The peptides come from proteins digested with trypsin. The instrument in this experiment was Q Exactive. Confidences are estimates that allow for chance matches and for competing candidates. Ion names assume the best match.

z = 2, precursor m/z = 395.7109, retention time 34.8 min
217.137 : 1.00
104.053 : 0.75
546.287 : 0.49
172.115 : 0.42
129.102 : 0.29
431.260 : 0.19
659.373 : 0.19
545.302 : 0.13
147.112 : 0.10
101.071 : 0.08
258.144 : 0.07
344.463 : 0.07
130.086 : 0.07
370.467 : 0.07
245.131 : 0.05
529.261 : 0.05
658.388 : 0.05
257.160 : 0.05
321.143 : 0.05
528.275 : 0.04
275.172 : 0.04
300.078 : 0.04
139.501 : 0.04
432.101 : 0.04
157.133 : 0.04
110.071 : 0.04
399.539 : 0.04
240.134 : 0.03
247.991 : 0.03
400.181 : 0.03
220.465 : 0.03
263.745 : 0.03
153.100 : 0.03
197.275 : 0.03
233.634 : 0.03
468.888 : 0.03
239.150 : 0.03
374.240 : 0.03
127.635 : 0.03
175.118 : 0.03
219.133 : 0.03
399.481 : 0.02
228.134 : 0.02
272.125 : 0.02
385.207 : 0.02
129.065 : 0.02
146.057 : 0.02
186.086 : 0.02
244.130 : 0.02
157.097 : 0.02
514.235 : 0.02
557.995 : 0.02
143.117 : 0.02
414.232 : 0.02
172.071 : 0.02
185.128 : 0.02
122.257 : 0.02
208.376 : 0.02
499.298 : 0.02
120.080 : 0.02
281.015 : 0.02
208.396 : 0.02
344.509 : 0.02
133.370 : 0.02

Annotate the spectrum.
ion	m/z
immonium Q	101.071
immonium M	104.053
y1-18	129.102
y1-17	130.086
y1	147.112
internal GV	157.097
a2	217.137
internal VQ	228.134
b2	245.131
y2-18	257.160
y2-17	258.144
internal N(+0.98)GV	272.125
y2	275.172
y3	374.240
internal LN(+0.98)GV	385.207
internal N(+0.98)GVQ	400.181
y4-17	414.232
y4	431.260
y5-17	529.261
y5	546.287
y6	659.373

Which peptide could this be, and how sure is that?
MLN(+0.98)GVQK
Posterior probability: 0.99